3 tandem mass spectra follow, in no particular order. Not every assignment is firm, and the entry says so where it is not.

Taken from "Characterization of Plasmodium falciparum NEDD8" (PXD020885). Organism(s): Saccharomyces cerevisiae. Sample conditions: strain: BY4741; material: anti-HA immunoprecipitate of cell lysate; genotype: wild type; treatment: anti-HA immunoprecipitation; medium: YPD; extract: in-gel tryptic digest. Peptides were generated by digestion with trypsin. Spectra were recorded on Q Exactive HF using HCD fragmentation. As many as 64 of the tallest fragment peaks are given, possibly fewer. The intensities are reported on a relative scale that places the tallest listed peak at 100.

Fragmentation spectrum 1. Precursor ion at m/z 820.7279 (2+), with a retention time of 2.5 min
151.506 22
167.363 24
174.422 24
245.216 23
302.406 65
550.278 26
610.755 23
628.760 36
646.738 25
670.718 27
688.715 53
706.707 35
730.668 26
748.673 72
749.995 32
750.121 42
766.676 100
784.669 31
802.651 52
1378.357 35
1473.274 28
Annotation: none
Shortlist: no peptide assigned
Neutral mass: 1639.441 Da

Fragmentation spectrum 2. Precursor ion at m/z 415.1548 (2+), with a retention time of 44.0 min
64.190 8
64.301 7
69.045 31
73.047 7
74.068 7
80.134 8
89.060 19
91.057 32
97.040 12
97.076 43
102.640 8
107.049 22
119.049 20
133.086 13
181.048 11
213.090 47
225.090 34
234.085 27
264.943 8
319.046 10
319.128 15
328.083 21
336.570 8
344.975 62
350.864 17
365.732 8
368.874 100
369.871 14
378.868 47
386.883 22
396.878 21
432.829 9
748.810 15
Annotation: none
Shortlist: unidentified
Neutral mass: 828.295 Da

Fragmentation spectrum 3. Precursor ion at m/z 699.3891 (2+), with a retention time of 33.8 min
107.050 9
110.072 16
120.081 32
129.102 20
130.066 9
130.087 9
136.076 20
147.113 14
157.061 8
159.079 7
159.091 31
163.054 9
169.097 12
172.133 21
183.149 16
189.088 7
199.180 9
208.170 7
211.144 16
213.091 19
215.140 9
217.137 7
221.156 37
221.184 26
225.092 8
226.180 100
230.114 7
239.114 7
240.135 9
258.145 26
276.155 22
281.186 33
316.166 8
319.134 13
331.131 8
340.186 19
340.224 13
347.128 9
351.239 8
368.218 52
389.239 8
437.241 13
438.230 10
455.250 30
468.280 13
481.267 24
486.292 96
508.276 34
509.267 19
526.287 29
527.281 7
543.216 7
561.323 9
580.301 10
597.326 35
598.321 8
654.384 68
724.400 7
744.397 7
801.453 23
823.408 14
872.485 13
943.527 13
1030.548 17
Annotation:
m/z 110.072: Imm-H
m/z 120.081: Imm-F
m/z 129.102: y1-H2O
m/z 130.087: y1-NH3
m/z 147.113: y1
m/z 159.091: Imm-W
m/z 389.239: y3
m/z 509.267: y4-NH3
m/z 580.301: y5-NH3
m/z 597.326: y5
m/z 654.384: b4
m/z 744.397: y6
m/z 801.453: b5
m/z 872.485: b6
Shortlist:
- [Acetyl]-WRRIFAHELK, 0.30
- none of these, 0.70
Neutral mass: 1396.764 Da